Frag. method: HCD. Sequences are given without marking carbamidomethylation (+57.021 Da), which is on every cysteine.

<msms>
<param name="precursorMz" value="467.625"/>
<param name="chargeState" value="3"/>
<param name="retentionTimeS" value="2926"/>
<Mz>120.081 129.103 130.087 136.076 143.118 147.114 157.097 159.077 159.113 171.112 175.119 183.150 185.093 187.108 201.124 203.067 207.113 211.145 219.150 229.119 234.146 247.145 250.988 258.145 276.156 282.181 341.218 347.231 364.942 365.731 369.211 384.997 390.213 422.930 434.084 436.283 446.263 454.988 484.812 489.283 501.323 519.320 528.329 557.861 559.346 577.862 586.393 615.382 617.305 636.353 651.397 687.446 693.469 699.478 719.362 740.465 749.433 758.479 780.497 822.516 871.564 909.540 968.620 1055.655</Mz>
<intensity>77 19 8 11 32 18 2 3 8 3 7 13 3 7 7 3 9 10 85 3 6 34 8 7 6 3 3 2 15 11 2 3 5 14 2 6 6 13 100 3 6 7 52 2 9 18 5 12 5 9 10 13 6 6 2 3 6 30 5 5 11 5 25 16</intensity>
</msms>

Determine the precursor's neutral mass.
Result 1399.853 Da; calc: (m/z − 1.00728) × 3.

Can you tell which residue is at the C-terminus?
Glutamate [E].

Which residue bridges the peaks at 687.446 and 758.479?
A gap of 71.033 fits alanine (A), residue mass 71.037.

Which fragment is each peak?
559.35 (y5), 687.45 (y6), 758.48 (y7), 871.56 (y8), 436.28 (y8²⁺), 968.62 (y9), 484.81 (y9²⁺), 1055.66 (y10), 528.33 (y10²⁺), 651.40 (y12²⁺), 247.15 (b2), 229.12 (y2-H2O), 740.47 (y7-H2O), 519.32 (y10-H2O²⁺), 219.15 (a2), 143.12 (int AV-CO), 157.10 (int SP-CO), 159.11 (int VS-CO), 171.11 (int AV), 183.15 (int PL-CO), 185.09 (int SP), 187.11 (int VS), 211.15 (int PL), 282.18 (int PLA), 120.08 (immonium F)

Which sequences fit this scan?
- VFVSPLAKKLAVE (secure)

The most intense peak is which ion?
The identity of the m/z 484.812 peak is y9²⁺: the last 9 residues (PLAKKLAVE), charge 2+.

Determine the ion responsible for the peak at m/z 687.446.
mz=687.446; ion=y6; description=the last 6 residues (KKLAVE), charge 1+

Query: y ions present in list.
y5, y6, y7, y8, y9, y10 and y12.